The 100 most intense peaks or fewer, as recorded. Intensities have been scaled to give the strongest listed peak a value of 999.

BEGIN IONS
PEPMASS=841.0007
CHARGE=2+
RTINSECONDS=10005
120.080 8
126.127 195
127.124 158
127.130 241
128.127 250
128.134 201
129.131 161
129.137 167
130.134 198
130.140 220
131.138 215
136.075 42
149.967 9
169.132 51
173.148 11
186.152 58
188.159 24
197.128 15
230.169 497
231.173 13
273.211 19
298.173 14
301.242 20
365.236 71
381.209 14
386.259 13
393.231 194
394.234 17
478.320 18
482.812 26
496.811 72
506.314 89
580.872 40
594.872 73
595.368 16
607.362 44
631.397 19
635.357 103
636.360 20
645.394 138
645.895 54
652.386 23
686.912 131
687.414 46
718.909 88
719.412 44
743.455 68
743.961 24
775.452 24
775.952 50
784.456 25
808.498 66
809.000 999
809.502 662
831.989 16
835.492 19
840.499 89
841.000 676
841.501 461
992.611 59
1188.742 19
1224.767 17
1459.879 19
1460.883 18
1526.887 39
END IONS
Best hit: (+229.16)-YLEK(+229.16)PVTM(+15.99)LL
Confidence: 0.99
Modifications: a TMT 6/10/11-plex tag on the N-terminus, a TMT 6/10/11-plex tag on K4 and oxidation on M8 | Formula: C73[13C]8H135N13[15N]2O20S | Theoretical neutral mass: 1679.9938 Da | Bond coverage: 8 of 9 | From protein: Dihydrolipoyllysine-residue acetyltransferase component of pyruvate dehydrogenase complex, mitochondrial (Dlat, P08461) | Residues: 623-632 | Protein's organism: Rattus norvegicus | Stretches of unproven order: P5-V6
Ions assigned:
393.231,b1+
506.314,b2+
635.357,b3+
992.611,b4+
1188.742,b6+
594.872,b6++
645.394,b7++
718.909,b8++
775.452,b9++
1224.767,y9-CH4SO+
365.236,a1+
478.320,a2+
607.362,a3+
809.000,precursor-CH4SO++
831.989,precursor-H2O++
841.000,precursor++
298.173,internal PVT
136.075,Y immonium
230.169,whole tag
126.127,reporter ion
127.124,reporter ion
127.130,reporter ion
128.127,reporter ion
128.134,reporter ion
129.131,reporter ion
129.137,reporter ion
130.134,reporter ion
130.140,reporter ion
131.138,reporter ion
231.173,whole tag iso1
394.234,b1+ iso1
595.368,b6++ iso1
636.360,b3+ iso1
645.895,b7++ iso1
719.412,b8++ iso1
809.502,precursor-CH4SO++ iso1
841.501,precursor++ iso1

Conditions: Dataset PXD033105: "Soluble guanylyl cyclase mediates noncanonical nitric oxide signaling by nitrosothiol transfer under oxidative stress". Species listed for the study: Mus musculus and Rattus norvegicus. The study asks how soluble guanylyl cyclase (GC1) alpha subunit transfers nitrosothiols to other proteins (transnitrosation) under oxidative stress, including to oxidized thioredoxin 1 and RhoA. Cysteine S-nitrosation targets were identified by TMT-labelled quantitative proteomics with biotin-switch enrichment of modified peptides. Digest: trypsin. Instrument for these spectra: Q Exactive HF.